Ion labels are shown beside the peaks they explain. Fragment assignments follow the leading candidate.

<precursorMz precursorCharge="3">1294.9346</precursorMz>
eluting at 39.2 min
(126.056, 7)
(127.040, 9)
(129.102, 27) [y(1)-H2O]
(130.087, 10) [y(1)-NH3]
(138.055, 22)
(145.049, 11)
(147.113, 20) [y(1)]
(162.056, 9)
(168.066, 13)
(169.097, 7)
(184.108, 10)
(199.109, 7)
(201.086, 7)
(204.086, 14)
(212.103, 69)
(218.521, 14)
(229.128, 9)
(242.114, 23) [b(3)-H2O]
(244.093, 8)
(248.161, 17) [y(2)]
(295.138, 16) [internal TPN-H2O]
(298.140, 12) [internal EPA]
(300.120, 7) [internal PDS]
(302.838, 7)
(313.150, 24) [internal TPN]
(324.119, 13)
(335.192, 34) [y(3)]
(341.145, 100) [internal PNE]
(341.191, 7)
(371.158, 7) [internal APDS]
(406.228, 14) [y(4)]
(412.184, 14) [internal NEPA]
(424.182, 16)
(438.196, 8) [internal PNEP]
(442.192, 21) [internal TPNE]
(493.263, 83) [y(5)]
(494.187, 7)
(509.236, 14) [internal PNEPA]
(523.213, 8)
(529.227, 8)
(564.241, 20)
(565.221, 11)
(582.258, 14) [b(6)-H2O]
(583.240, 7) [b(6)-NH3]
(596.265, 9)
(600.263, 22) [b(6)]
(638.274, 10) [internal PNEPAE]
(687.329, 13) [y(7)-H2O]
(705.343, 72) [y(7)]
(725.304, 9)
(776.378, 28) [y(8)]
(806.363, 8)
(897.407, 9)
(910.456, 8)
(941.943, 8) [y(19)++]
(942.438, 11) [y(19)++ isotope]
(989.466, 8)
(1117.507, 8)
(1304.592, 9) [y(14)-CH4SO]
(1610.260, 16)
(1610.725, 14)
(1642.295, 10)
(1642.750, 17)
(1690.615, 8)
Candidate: ASTPNEPAESGTATKGSEAVDSTLGRASASM[+15.9949]EAPDSASTK
Estimated confidence: 0.90
Modifications: oxidation on M31 | Molecular formula: C155H256N46O68S | Calculated mass: 3881.7709 Da | Mass error: +2.9 ppm | Explained intensity: 60% | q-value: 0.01 | Measured neutral mass: 3881.782 Da | Order not shown by the fragments: A1-E6, P7-D21, S22-E32, P34-D35

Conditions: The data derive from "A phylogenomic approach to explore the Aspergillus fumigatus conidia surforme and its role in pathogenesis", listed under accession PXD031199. Recorded for this sample: material: conidial surface peptides (trypsin shaving); medium: potato dextrose agar. Protease used: trypsin. Which instrument? Q Exactive HF.